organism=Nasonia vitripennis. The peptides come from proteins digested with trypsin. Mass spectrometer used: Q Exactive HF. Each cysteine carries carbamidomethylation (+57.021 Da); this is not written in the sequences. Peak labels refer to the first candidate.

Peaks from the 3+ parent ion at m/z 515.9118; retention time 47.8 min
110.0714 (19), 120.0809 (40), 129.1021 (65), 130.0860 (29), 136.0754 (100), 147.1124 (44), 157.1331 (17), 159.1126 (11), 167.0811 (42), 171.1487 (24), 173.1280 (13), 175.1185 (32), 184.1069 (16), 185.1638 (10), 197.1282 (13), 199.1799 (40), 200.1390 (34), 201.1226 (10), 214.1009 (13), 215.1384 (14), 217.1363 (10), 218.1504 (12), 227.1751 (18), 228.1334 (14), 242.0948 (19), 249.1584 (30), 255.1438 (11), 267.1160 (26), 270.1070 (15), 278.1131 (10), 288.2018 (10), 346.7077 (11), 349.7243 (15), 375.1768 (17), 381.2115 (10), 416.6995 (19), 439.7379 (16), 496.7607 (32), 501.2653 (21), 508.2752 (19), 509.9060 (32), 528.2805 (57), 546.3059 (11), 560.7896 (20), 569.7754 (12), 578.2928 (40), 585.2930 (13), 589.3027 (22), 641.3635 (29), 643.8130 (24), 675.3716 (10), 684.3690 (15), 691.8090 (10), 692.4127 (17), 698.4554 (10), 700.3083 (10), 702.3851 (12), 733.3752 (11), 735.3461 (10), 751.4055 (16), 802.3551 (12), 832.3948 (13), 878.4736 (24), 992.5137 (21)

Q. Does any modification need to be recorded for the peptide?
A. No, there is none to report.

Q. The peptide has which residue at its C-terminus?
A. Lysine, written K.

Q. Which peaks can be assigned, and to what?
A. y1 at 147.11, y5 at 692.41, y5^2 at 346.71, y7 at 878.47, y7^2 at 439.74, y8 at 992.51, y8^2 at 496.76, y9^2 at 578.29, y10^2 at 643.81, b11^2 at 700.31, y1-18 at 129.10, y1-17 at 130.09, y9-17^2 at 569.78, b2-18 at 242.09, precursor-18^3 at 509.91, ELRF internal at 546.31, F immonium at 120.08, Y immonium at 136.08

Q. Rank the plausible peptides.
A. QMMYNGELRFEK
Confidence: almost certain